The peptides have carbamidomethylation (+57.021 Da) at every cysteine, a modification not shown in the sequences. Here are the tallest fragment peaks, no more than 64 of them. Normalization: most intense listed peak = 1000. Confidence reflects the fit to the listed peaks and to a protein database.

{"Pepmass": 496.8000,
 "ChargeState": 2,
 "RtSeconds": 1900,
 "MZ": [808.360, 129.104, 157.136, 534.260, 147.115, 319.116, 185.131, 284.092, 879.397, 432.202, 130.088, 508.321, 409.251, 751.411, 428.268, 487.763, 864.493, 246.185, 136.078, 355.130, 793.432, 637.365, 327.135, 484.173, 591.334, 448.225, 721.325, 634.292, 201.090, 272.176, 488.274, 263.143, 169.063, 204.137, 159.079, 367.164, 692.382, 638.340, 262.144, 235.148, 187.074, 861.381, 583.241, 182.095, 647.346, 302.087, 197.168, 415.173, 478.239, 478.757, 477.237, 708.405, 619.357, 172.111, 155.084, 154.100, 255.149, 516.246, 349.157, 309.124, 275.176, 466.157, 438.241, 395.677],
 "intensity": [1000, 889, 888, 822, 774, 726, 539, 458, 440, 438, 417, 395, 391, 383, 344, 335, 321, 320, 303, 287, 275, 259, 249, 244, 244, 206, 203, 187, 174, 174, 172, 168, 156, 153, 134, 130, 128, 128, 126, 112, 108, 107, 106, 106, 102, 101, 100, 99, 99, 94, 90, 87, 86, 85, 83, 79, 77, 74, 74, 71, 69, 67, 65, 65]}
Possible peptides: {"KLLEAYGAK": 0.98}
Error: +15.3 ppm
Backbone bonds with an ion: 5 of 8
Organism: Brochothrix thermosphacta
Order taken from the database: L3-A5, G7-A8
Fragment matches:
m/z 129.10: y1-18
m/z 130.09: y1-17
m/z 136.08: Imm-Y
m/z 147.12: y1
m/z 275.18: y3
m/z 438.24: y4
m/z 751.41: y7
m/z 864.49: y8
Probable second peptide in the scan: LASSGEWDK [z=2] - b2 185.13, y2 262.14, y3 448.23, y5 634.29, y6 721.33, y7 808.36, y8 879.40

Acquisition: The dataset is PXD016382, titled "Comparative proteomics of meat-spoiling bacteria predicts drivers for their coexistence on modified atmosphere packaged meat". Sample conditions: material: bacterial cells; medium: meat simulation medium; time: exponential growth phase. Cleavage enzyme: trypsin. These are HCD spectra acquired on Q Exactive HF-X.